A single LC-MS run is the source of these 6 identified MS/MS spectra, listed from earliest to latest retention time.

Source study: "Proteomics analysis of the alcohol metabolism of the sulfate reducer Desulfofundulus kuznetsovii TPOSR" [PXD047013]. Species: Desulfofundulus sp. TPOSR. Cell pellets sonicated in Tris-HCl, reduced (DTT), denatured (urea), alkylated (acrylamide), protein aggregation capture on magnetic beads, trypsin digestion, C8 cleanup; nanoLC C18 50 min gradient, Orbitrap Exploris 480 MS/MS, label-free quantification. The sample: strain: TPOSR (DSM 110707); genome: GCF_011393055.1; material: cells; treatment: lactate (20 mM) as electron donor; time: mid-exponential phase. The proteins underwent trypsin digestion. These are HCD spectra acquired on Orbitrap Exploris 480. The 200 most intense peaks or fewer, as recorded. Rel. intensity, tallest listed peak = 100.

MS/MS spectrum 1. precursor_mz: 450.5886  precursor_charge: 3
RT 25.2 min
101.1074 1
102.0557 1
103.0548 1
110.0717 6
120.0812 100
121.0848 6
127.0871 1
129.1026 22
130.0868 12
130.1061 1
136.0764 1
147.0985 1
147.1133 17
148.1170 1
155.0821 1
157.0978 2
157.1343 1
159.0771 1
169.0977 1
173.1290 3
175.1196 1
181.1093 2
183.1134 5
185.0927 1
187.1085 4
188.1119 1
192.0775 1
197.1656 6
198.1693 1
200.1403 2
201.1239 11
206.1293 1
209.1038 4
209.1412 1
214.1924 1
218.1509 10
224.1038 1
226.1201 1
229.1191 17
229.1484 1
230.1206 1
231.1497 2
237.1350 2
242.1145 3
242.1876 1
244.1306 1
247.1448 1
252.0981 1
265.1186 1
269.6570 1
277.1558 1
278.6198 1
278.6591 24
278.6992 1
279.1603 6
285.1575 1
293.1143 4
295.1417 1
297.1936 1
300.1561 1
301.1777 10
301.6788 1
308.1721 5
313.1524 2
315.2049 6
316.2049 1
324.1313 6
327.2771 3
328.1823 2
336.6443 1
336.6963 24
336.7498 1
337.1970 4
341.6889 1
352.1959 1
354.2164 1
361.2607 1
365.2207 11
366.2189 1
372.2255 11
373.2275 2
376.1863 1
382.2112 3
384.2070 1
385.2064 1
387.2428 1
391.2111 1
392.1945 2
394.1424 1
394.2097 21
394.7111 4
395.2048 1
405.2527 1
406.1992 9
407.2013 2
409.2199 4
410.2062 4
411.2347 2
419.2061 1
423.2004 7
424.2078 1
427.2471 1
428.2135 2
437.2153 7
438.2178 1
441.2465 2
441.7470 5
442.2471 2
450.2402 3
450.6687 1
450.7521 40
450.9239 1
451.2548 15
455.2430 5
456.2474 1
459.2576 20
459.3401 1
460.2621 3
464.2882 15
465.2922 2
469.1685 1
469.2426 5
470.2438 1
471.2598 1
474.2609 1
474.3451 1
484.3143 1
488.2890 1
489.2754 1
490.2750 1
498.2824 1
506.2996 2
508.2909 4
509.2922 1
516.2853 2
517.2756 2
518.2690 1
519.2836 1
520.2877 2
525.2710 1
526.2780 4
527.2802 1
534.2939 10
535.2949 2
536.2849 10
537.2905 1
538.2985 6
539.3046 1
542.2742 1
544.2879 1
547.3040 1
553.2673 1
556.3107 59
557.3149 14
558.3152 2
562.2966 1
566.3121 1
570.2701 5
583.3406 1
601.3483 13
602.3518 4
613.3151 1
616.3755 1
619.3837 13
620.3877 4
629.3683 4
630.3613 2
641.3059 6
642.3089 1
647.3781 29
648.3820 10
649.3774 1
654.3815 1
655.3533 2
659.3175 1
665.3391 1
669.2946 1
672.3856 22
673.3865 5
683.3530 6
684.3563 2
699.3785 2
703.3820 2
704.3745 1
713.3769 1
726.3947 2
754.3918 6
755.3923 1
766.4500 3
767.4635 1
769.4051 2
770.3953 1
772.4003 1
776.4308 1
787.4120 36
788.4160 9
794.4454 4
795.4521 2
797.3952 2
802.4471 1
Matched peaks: 147.1133 -> y1 +K, 218.1509 -> y2 +A, 315.2049 -> y3 +P, 372.2255 -> y4 +G, 459.2576 -> y5 +S, 556.3107 -> y6 +P, 278.6591 -> y6 2+, 703.3820 -> y7 +F, 352.1959 -> y7 2+, 242.1876 -> b2 +KI, 405.2527 -> b3 +Y, 534.2939 -> b4 +E, 647.3781 -> b5 +L, 794.4454 -> b6 +F, 129.1026 -> y1-H2O, 130.0868 -> y1-NH3, 200.1403 -> y2-H2O, 201.1239 -> y2-NH3, 297.1936 -> y3-H2O, 354.2164 -> y4-H2O, 441.2465 -> y5-H2O, 538.2985 -> y6-H2O, 269.6570 -> y6-H2O 2+, 387.2428 -> b3-H2O, 516.2853 -> b4-H2O, 629.3683 -> b5-H2O, 776.4308 -> b6-H2O, 101.1074 -> a1, 214.1924 -> a2, 506.2996 -> a4, 619.3837 -> a5, 766.4500 -> a6, 127.0871 -> int(GP-CO), 155.0821 -> int(GP), 157.0978 -> int(PS-CO), 169.0977 -> int(PA), 185.0927 -> int(PS), 224.1038 -> int(PSG-H2O), 226.1201 -> int(GPA), 242.1145 -> int(PSG), 265.1186 -> int(YE-CO), 277.1558 -> int(IY), 293.1143 -> int(YE), 313.1524 -> int(SGPA), 406.1992 -> int(IYE), 410.2062 -> int(PSGPA), 519.2836 -> int(IYEL), 553.2673 -> int(YELF), 102.0557 -> immonium E, 120.0812 -> immonium F, 136.0764 -> immonium Y, 121.0848 -> immonium F isotope, 130.1061 -> y1-H2O isotope, 148.1170 -> y1 isotope, 279.1603 -> y6 2+ isotope, 316.2049 -> y3 isotope, 373.2275 -> y4 isotope, 407.2013 -> int(IYE) isotope, 460.2621 -> y5 isotope, 535.2949 -> b4 isotope, 539.3046 -> y6-H2O isotope, 557.3149 -> y6 isotope, 558.3152 -> y6 2nd isotope, 620.3877 -> a5 isotope, 648.3820 -> b5 isotope, 795.4521 -> b6 isotope
Peptide: KIYELFPSGPAK
Confidence: 99%

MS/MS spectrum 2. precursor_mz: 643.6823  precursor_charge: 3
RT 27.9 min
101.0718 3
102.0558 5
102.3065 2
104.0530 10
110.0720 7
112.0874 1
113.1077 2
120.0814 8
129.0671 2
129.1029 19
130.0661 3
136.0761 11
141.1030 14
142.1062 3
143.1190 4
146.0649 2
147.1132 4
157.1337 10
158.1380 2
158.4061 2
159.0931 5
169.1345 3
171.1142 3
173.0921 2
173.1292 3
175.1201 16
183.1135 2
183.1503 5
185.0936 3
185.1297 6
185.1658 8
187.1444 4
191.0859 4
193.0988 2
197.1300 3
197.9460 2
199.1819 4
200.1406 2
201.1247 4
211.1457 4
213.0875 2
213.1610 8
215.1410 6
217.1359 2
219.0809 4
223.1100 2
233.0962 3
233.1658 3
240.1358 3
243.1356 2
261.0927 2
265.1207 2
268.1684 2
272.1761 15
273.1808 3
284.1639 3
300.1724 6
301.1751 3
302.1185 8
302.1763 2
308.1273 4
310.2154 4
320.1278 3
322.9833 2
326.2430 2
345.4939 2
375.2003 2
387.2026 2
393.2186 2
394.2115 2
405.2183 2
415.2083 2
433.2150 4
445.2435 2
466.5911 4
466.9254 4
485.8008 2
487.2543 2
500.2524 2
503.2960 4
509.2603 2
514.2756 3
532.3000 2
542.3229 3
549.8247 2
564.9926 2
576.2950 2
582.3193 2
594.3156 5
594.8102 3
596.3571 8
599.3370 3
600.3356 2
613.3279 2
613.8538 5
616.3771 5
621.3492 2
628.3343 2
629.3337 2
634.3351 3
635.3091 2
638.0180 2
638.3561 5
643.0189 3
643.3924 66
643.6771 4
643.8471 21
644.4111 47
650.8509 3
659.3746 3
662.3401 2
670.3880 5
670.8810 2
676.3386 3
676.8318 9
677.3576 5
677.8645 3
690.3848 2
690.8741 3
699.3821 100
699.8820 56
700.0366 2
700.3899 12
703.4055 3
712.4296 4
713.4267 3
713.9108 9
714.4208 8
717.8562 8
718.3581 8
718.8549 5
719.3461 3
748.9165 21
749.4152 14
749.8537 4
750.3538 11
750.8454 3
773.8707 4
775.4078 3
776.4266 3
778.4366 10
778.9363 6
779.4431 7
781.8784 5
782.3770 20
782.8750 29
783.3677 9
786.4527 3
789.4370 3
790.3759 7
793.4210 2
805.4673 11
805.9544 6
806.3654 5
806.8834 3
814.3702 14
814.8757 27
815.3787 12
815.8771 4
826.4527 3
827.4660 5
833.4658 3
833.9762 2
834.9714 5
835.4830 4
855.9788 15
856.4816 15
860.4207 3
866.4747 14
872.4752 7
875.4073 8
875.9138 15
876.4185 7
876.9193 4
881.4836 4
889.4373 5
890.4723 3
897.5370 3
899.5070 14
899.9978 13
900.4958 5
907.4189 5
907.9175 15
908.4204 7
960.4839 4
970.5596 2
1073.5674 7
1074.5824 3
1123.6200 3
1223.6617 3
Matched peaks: 175.1201 -> y1 +R, 860.4207 -> y7, 594.3156 -> y10 2+ +VVE, 650.8509 -> y11 2+ +I, 699.3821 -> y12 2+ +P, 748.9165 -> y13 2+ +V, 805.4673 -> y14 2+ +L, 855.9788 -> y15 2+ +T, 899.5070 -> y16 2+ +S, 219.0809 -> b2 +MS, 320.1278 -> b3 +T, 433.2150 -> b4 +L, 500.2524 -> y4-NH3, 613.3279 -> y5-H2O, 690.3848 -> y12-H2O 2+, 690.8741 -> y12-NH3 2+, 890.4723 -> y16-H2O 2+, 302.1185 -> b3-H2O, 415.2083 -> b4-H2O, 514.2756 -> b5-H2O, 776.4266 -> b14-NH3 2+, 191.0859 -> a2, 405.2183 -> a4, 638.0180 -> p-NH3 3+, 310.2154 -> int(LVP), 101.0718 -> immonium Q, 102.0558 -> immonium E, 104.0530 -> immonium M, 112.0874 -> immonium R-NH3, 699.8820 -> y12 2+ isotope, 700.3899 -> y12 2+ 2nd isotope, 749.4152 -> y13 2+ isotope, 856.4816 -> y15 2+ isotope
Peptide: MSTLVPIVVEQTNRGER
Confidence: 99%

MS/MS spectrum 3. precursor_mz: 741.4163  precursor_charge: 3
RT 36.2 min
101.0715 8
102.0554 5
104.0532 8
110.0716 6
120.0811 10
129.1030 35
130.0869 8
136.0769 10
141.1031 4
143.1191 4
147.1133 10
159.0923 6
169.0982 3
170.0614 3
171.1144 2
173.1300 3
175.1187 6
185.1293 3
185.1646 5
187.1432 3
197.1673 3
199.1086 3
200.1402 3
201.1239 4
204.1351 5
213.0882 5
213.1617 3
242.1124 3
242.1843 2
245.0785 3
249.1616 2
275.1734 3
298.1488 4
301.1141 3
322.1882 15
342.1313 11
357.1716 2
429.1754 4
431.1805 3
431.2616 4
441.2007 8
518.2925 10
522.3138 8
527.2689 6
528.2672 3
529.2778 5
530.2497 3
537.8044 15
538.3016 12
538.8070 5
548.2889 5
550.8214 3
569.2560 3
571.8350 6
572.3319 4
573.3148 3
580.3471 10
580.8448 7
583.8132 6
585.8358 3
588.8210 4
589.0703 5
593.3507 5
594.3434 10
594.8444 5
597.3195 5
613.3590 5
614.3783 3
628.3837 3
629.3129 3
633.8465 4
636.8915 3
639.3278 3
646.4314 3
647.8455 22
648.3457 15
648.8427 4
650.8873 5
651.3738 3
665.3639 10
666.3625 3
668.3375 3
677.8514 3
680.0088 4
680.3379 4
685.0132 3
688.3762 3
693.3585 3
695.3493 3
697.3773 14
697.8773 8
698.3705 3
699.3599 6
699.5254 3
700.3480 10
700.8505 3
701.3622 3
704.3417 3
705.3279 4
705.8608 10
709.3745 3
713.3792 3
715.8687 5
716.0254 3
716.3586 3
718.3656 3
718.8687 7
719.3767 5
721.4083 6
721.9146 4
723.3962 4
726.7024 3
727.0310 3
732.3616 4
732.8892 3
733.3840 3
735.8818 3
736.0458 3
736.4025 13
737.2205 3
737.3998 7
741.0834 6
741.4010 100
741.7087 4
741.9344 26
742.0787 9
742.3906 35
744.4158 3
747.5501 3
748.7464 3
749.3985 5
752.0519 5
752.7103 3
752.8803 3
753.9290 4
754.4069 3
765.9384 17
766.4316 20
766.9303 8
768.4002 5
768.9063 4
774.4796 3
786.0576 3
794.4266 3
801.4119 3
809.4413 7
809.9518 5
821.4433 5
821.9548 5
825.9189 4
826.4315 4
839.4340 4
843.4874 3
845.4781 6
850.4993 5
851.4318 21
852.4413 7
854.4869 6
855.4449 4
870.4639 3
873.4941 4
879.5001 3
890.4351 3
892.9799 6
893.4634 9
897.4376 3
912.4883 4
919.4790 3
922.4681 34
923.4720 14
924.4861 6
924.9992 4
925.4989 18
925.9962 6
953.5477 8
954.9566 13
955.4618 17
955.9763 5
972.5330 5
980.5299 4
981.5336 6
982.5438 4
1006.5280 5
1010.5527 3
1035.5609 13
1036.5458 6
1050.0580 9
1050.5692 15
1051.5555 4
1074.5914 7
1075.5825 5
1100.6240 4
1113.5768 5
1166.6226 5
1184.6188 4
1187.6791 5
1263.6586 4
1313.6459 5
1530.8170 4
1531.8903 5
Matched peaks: 147.1133 -> y1 +K, 431.2616 -> y4 +GNI, 518.2925 -> y5 +S, 665.3639 -> y6 +F, 736.4025 -> y7 +A, 851.4318 -> y8 +D, 922.4681 -> y9 +A, 1035.5609 -> y10 +L, 1263.6586 -> y12 +DL, 242.1843 -> b2 +KL, 646.4314 -> b5 +KLY, 774.4796 -> b7 +GA, 1074.5914 -> b10 +GQD, 537.8044 -> b10 2+, 1187.6791 -> b11 +L, 594.3434 -> b11 2+, 650.8873 -> b12 2+ +L, 924.9992 -> b18 2+, 129.1030 -> y1-H2O, 130.0869 -> y1-NH3, 715.8687 -> y14-H2O 2+, 585.8358 -> b11-NH3 2+, 301.1141 -> int(GQD), 101.0715 -> immonium Q, 120.0811 -> immonium F, 136.0769 -> immonium Y, 538.3016 -> b10 2+ isotope, 538.8070 -> b10 2+ 2nd isotope, 594.8444 -> b11 2+ isotope, 666.3625 -> y6 isotope, 737.3998 -> y7 isotope, 852.4413 -> y8 isotope, 923.4720 -> y9 isotope
Peptide: KLKLYGAGQDLLADAFSGNIK
Confidence: 99%

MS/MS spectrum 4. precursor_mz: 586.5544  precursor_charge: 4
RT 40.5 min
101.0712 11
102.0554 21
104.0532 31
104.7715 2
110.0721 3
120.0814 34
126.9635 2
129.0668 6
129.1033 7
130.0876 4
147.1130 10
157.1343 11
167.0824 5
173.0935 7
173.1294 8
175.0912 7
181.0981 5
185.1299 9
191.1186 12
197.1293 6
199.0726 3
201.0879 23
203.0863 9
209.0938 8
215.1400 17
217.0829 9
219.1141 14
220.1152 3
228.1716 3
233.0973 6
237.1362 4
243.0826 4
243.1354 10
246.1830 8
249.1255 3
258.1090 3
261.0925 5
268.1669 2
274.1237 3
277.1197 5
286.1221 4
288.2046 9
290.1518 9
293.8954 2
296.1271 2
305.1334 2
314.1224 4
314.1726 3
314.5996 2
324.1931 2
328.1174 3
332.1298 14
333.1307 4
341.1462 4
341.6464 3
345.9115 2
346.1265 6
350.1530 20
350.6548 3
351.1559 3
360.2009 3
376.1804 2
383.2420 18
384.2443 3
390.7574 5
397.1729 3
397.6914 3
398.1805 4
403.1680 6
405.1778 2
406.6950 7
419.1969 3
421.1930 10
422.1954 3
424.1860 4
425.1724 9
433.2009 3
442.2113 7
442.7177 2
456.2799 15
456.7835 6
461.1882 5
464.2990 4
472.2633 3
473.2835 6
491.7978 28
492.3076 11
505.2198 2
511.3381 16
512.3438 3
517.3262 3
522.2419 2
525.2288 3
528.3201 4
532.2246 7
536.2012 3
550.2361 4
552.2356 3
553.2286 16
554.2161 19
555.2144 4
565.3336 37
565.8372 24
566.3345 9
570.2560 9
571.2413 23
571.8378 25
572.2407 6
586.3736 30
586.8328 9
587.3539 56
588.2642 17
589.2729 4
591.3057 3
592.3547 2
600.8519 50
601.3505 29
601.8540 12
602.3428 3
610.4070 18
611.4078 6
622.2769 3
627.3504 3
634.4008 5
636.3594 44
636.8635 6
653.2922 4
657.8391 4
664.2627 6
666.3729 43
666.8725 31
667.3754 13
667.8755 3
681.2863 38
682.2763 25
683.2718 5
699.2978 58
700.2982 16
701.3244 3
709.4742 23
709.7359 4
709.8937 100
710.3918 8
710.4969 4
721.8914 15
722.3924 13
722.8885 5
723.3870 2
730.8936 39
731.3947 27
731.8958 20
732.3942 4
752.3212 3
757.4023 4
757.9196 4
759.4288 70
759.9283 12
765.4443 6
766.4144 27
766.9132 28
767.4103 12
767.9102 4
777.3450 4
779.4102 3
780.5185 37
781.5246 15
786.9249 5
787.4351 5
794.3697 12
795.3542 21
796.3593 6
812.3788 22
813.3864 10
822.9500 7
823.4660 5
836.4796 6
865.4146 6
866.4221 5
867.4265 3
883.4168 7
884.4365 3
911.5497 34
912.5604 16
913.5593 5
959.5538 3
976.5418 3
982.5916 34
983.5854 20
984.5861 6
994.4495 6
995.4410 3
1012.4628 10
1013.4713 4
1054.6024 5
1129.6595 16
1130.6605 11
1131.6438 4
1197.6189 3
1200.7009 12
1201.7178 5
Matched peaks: 147.1130 -> y1 +K, 246.1830 -> y2 +V, 383.2420 -> y3 +H, 511.3381 -> y4 +K, 610.4070 -> y5 +V, 709.4742 -> y6 +V, 780.5185 -> y7 +A, 390.7574 -> y7 2+, 911.5497 -> y8 +M, 456.2799 -> y8 2+, 982.5916 -> y9 +A, 491.7978 -> y9 2+, 1129.6595 -> y10 +F, 565.3336 -> y10 2+, 1200.7009 -> y11 +A, 600.8519 -> y11 2+, 666.3729 -> y12 2+ +M, 730.8936 -> y13 2+ +E, 766.4144 -> y14 2+ +A, 822.9500 -> y15 2+ +L, 571.2413 -> b5, 699.2978 -> b6 +Q, 812.3788 -> b7 +L, 883.4168 -> b8 +A, 1012.4628 -> b9 +E, 129.1033 -> y1-H2O, 130.0876 -> y1-NH3, 228.1716 -> y2-H2O, 721.8914 -> y13-H2O 2+, 757.4023 -> y14-H2O 2+, 209.0938 -> b2-NH3, 296.1271 -> b3-NH3, 424.1860 -> b4-H2O, 425.1724 -> b4-NH3, 553.2286 -> b5-H2O, 554.2161 -> b5-NH3, 681.2863 -> b6-H2O, 682.2763 -> b6-NH3, 794.3697 -> b7-H2O, 795.3542 -> b7-NH3, 865.4146 -> b8-H2O, 994.4495 -> b9-H2O, 101.0712 -> a1, 157.1343 -> int(LA-CO), 173.0935 -> int(AE-CO), 175.0912 -> int(MA-CO), 185.1299 -> int(LA), 191.1186 -> int(AF-CO), 199.0726 -> int(SE-H2O), 201.0879 -> int(AE), 203.0863 -> int(MA), 217.0829 -> int(SE), 219.1141 -> int(AF), 233.0973 -> int(EM-CO), 237.1362 -> int(HV), 243.0826 -> int(EM-H2O), 258.1090 -> int(EQ), 261.0925 -> int(EM), 274.1237 -> int(AMA), 290.1518 -> int(AFA), 314.1726 -> int(LAE), 328.1174 -> int(SEE-H2O), 332.1298 -> int(AEM), 346.1265 -> int(SEE), 350.1530 -> int(MAF), 403.1680 -> int(AEMA), 421.1930 -> int(MAFA), 464.2990 -> int(VVKH), 102.0554 -> immonium E, 104.0532 -> immonium M, 110.0721 -> immonium H, 120.0814 -> immonium F, 220.1152 -> int(AF) isotope, 333.1307 -> int(AEM) isotope, 351.1559 -> int(MAF) isotope, 384.2443 -> y3 isotope, 422.1954 -> int(MAFA) isotope, 456.7835 -> y8 2+ isotope, 512.3438 -> y4 isotope, 555.2144 -> b5-NH3 isotope, 565.8372 -> y10 2+ isotope, 566.3345 -> y10 2+ 2nd isotope, 572.2407 -> b5 isotope, 601.3505 -> y11 2+ isotope, 601.8540 -> y11 2+ 2nd isotope, 611.4078 -> y5 isotope, 666.8725 -> y12 2+ isotope, 667.3754 -> y12 2+ 2nd isotope, 667.8755 -> y12 2+ 3rd isotope, 700.2982 -> b6 isotope, 722.3924 -> y13-H2O 2+ isotope, 722.8885 -> y13-H2O 2+ 2nd isotope, 723.3870 -> y13-H2O 2+ 3rd isotope, 731.3947 -> y13 2+ isotope, 731.8958 -> y13 2+ 2nd isotope, 732.3942 -> y13 2+ 3rd isotope, 766.9132 -> y14 2+ isotope, 767.4103 -> y14 2+ 2nd isotope, 767.9102 -> y14 2+ 3rd isotope, 781.5246 -> y7 isotope, 796.3593 -> b7-NH3 isotope, 813.3864 -> b7 isotope, 866.4221 -> b8-H2O isotope, 867.4265 -> b8-H2O 2nd isotope, 912.5604 -> y8 isotope, 913.5593 -> y8 2nd isotope, 1013.4713 -> b9 isotope, 1130.6605 -> y10 isotope
Peptide: QPSEEQLAEMAFAMAVVKHVK
Confidence: 99%

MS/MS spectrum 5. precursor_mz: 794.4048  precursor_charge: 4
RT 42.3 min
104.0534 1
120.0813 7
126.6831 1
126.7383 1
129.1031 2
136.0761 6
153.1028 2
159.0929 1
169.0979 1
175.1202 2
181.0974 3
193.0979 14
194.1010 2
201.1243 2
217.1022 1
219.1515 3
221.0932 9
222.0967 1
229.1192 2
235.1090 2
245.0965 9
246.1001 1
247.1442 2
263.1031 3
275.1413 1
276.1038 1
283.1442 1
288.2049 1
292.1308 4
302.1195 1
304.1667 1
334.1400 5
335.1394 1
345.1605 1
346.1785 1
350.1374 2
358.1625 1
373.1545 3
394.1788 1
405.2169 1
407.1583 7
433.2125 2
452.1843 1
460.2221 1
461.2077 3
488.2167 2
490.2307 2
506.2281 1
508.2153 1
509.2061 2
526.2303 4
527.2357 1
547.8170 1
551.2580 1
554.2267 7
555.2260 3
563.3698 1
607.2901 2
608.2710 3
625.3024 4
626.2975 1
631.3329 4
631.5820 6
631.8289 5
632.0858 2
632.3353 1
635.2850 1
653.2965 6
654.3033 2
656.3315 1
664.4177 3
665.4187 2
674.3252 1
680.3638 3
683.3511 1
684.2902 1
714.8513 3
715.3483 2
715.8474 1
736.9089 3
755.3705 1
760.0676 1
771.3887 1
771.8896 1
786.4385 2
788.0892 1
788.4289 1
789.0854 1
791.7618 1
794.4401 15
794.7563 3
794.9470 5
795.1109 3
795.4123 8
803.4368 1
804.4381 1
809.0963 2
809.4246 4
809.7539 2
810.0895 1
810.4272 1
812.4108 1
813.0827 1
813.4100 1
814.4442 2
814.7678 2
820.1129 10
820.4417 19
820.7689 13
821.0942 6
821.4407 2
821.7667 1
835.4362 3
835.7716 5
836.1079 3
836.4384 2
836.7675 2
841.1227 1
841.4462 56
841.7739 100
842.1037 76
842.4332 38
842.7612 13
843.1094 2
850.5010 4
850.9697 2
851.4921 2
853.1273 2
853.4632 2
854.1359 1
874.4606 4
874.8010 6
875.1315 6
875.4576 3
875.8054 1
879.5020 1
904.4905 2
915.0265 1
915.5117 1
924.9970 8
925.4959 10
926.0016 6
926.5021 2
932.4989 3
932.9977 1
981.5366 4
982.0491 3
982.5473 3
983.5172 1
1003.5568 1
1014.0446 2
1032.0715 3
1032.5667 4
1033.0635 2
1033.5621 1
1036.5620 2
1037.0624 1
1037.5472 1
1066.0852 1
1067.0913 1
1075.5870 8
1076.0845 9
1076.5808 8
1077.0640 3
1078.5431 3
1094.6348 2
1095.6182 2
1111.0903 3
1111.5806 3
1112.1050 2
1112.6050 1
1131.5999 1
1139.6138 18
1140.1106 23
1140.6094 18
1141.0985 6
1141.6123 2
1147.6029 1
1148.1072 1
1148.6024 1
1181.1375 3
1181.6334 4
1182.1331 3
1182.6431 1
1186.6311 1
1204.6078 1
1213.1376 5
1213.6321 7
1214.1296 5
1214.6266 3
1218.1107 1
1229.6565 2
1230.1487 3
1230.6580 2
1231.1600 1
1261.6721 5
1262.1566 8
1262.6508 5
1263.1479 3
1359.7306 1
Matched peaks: 175.1202 -> y1 +R, 563.3698 -> y4 +IKF, 664.4177 -> y5 +T, 850.5010 -> y6 +W, 981.5366 -> y7 +M, 1094.6348 -> y8 +I, 547.8170 -> y8 2+, 924.9970 -> y15 2+, 1032.0715 -> y17 2+ +TI, 1075.5870 -> y18 2+ +S, 1111.0903 -> y19 2+ +A, 1139.6138 -> y20 2+ +G, 760.0676 -> y20 3+, 1213.1376 -> y21 2+ +M(+15.99), 809.0963 -> y21 3+, 1261.6721 -> y22 2+ +P, 841.4462 -> y22 3+, 874.4606 -> y23 3+ +V, 221.0932 -> b2 +GY, 292.1308 -> b3 +A, 407.1583 -> b4 +D, 554.2267 -> b5 +F, 653.2965 -> b6 +V, 1181.1375 -> y21-CH4SO 2+, 1204.6078 -> y21-NH3 2+, 1229.6565 -> y22-CH4SO 2+, 635.2850 -> b6-H2O, 193.0979 -> a2, 526.2303 -> a5, 625.3024 -> a6, 276.1038 -> int(M(+15.99)GA), 302.1195 -> int(PM(+15.99)G), 334.1400 -> int(ADF), 350.1374 -> int(YAD), 358.1625 -> int(EDI), 373.1545 -> int(PM(+15.99)GA), 433.2125 -> int(ADFV), 104.0534 -> immonium M, 120.0813 -> immonium F, 136.0761 -> immonium Y, 159.0929 -> immonium W, 194.1010 -> a2 isotope, 222.0967 -> b2 isotope, 527.2357 -> a5 isotope, 555.2260 -> b5 isotope, 654.3033 -> b6 isotope, 665.4187 -> y5 isotope, 809.4246 -> y21 3+ isotope, 809.7539 -> y21 3+ 2nd isotope, 810.0895 -> y21 3+ 3rd isotope, 841.7739 -> y22 3+ isotope, 842.1037 -> y22 3+ 2nd isotope, 842.4332 -> y22 3+ 3rd isotope, 874.8010 -> y23 3+ isotope, 875.1315 -> y23 3+ 2nd isotope, 925.4959 -> y15 2+ isotope, 926.0016 -> y15 2+ 2nd isotope, 926.5021 -> y15 2+ 3rd isotope, 982.5473 -> y7 isotope, 1032.5667 -> y17 2+ isotope, 1033.0635 -> y17 2+ 2nd isotope, 1033.5621 -> y17 2+ 3rd isotope, 1076.0845 -> y18 2+ isotope, 1076.5808 -> y18 2+ 2nd isotope, 1140.1106 -> y20 2+ isotope, 1140.6094 -> y20 2+ 2nd isotope, 1181.6334 -> y21-CH4SO 2+ isotope, 1182.1331 -> y21-CH4SO 2+ 2nd isotope, 1182.6431 -> y21-CH4SO 2+ 3rd isotope, 1213.6321 -> y21 2+ isotope, 1214.1296 -> y21 2+ 2nd isotope, 1214.6266 -> y21 2+ 3rd isotope, 1230.1487 -> y22-CH4SO 2+ isotope, 1230.6580 -> y22-CH4SO 2+ 2nd isotope, 1231.1600 -> y22-CH4SO 2+ 3rd isotope
Peptide: GYADFVPM(+15.99)GASTIPLRGSEDIMWTIKFR
Confidence: 99%

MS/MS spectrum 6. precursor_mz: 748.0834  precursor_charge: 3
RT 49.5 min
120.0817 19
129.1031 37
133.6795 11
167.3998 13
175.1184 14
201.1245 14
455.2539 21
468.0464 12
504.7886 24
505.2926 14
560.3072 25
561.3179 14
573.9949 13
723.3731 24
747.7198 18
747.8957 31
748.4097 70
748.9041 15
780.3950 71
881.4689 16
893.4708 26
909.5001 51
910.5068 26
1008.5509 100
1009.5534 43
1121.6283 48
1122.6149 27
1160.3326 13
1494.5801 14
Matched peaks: 560.3072 -> y6, 723.3731 -> y7 +Y, 780.3950 -> y8 +G, 893.4708 -> y9 +I, 909.5001 -> b8, 455.2539 -> b8 2+, 504.7886 -> b9 2+ +V, 129.1031 -> y1-H2O, 201.1245 -> y2-NH3, 1121.6283 -> p 2+, 505.2926 -> b9 2+ isotope, 910.5068 -> b8 isotope
Peptide: WALRLPGDVILDIGYGVEGAK
Confidence: 90%